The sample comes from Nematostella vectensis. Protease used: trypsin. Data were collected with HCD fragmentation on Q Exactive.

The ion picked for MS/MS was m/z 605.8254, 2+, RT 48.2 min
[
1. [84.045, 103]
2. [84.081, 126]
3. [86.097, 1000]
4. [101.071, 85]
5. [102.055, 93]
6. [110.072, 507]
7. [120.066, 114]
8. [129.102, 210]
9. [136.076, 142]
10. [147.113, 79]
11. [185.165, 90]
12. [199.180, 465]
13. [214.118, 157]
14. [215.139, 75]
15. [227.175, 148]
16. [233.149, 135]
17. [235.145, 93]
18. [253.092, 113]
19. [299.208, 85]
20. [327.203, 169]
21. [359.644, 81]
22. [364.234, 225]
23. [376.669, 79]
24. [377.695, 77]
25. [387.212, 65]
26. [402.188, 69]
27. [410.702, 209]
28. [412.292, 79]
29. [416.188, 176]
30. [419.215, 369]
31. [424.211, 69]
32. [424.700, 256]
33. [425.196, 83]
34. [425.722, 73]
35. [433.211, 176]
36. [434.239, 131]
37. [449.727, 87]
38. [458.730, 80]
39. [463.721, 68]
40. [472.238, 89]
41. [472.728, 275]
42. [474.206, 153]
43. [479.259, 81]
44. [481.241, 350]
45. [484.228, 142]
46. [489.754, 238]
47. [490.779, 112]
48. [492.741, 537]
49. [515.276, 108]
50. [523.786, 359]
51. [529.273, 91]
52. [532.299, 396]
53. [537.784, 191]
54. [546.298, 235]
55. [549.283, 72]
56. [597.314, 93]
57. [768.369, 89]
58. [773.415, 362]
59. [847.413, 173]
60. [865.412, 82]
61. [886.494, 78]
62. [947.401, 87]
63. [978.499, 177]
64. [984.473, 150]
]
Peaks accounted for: 84.045 (Imm-E-18); 84.081 (Imm-K-17); 86.097 (Imm-L/I); 101.071 (Imm-Q); 102.055 (y1-18); 110.072 (Imm-H); 120.066 (y1); 199.180 (a2); 215.139 (y2-18); 227.175 (b2); 233.149 (y2); 253.092 (internal HD); 364.234 (b3); 424.211 (y7^2); 425.722 (b7^2); 479.259 (b4); 481.241 (b8-17^2); 484.228 (y8-17^2); 489.754 (b8^2); 492.741 (y8^2); 537.784 (b9-17^2); 546.298 (b9^2); 549.283 (y9^2); 597.314 (precursor-17^2); 847.413 (y7); 978.499 (b8); 984.473 (y8)
Candidates, best first:
- LLHDKENQLT, 0.99
Chemical formula: C52H87N15O18
Calculated monoisotopic mass: 1209.6354 Da
Error: +0.7 ppm
Explained intensity: 52%
Cleavages seen: 7 of 9
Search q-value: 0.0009
Protein: Lamin (NEMVEDRAFT_v1g170348, A7SGD1)
Location: 149-158
Protein's organism: Nematostella vectensis
Termini: one end was not made by the enzyme
Stretches of unproven order: K5-N7